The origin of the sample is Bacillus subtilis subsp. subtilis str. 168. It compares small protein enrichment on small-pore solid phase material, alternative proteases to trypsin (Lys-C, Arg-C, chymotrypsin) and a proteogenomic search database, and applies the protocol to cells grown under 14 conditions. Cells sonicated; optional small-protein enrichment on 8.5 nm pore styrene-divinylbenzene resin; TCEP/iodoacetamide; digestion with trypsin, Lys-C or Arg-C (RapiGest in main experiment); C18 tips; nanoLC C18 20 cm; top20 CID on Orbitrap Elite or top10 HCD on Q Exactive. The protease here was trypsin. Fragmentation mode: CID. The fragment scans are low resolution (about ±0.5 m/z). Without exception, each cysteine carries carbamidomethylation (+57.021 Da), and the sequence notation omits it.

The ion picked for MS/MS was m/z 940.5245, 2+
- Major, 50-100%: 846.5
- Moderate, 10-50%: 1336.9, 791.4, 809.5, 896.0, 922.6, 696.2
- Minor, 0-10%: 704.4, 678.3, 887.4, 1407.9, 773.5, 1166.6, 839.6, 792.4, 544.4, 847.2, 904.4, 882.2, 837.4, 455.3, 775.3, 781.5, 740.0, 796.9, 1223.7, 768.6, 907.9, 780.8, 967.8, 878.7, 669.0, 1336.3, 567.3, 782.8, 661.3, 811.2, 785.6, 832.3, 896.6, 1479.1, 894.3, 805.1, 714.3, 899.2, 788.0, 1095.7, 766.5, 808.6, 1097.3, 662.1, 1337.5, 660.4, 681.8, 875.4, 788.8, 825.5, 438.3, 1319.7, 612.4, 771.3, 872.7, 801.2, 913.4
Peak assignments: 846.5: b17++; 1336.9: b13; 896.0: b18++ or y18-H2O++; 704.4: b14++; 1407.9: b14; 1166.6: b11; 839.6: b8; 544.4: y6; 455.3: y5-H2O; 768.6: y9-NH3; 967.8: b9; 785.6: y9; 1095.7: b10
Likeliest peptide: AIVVQEAQKQAGIAANVVA
Probability correct: 99%
Modified residues: none
Calculated mass: 1879.0527 Da
Precursor error: -9.7 ppm
Bond coverage: 7 of 18
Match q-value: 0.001
Organism: Bacillus subtilis
Observed mass: 1879.034 Da
Order taken from the database: A1-Q8, G12-I13, A15-V17, V18-A19